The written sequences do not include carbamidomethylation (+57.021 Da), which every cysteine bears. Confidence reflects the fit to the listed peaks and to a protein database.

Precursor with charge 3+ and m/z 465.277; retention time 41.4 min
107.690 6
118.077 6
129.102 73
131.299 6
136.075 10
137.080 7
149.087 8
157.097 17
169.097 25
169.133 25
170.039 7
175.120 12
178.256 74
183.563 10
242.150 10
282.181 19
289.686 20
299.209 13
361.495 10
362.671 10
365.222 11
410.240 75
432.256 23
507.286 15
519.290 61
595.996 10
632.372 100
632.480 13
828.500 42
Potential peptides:
#1 GVPAIQPVLSGLSR (90%)
Modifications: none | Formula: C62H108N18O18 | Bonds covered: 6 of 13 | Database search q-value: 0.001 | Peptide ends: one end was not made by the enzyme | Stretches of unproven order: G1-V2, P3-Q6, P7-V8, G11-S13
Interpreted peaks:
- a2+, 129.102
- b2+, 157.097
- internal PA, 169.097
- y1+, 175.120
- internal IQ, 242.150
- internal PAI, 282.181
- internal PAIQ, 410.240
- y4+, 432.256
- y5+, 519.290
- y6+, 632.372
- y8+, 828.500

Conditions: Sample details: material: chymotrypsinogen protein. The digest was prepared with trypsin. The fragmentation method was HCD.